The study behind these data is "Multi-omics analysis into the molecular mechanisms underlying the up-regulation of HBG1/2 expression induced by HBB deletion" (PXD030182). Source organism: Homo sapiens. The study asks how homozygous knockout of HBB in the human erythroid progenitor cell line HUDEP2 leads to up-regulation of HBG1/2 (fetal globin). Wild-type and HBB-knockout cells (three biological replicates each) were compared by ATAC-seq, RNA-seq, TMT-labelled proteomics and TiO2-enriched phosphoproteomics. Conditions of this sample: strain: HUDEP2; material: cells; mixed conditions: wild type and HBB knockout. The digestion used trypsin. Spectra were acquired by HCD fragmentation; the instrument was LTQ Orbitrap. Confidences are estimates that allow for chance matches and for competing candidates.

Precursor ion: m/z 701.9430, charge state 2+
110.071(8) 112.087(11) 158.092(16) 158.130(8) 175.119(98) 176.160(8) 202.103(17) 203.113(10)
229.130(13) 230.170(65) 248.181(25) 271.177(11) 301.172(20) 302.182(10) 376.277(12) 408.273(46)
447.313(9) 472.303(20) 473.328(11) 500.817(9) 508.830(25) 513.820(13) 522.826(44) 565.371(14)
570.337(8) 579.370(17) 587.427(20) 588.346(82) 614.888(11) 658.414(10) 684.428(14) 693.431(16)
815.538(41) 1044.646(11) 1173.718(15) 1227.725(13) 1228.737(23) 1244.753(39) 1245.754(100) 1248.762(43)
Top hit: (tmt)-K(tmt)LDQTIAR (confidence 99%)
Elemental formula: C56[13C]8H113N15[15N]2O17
Share of listed intensity explained: 49%
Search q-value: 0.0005
Species: Homo sapiens
Observed mass: 1401.871 Da
Peak labels:
110.071(8)[n/a] 112.087(11)[immonium R-NH3] 158.092(16)[y1-NH3] 158.130(8)[n/a] 175.119(98)[y1] 176.160(8)[n/a] 202.103(17)[n/a] 203.113(10)[n/a]
229.130(13)[y2-NH3] 230.170(65)[intact tag] 248.181(25)[n/a] 271.177(11)[n/a] 301.172(20)[n/a] 302.182(10)[n/a] 376.277(12)[n/a] 408.273(46)[n/a]
447.313(9)[n/a] 472.303(20)[b4^2] 473.328(11)[n/a] 500.817(9)[n/a] 508.830(25)[n/a] 513.820(13)[b5-H2O^2] 522.826(44)[b5^2] 565.371(14)[n/a]
570.337(8)[y5-H2O] 579.370(17)[b6^2] 587.427(20)[b1] 588.346(82)[y5] 614.888(11)[b7^2] 658.414(10)[n/a] 684.428(14)[n/a] 693.431(16)[precursor-NH3^2]
815.538(41)[b3] 1044.646(11)[b5] 1173.718(15)[n/a] 1227.725(13)[n/a] 1228.737(23)[n/a] 1244.753(39)[n/a] 1245.754(100)[n/a] 1248.762(43)[n/a]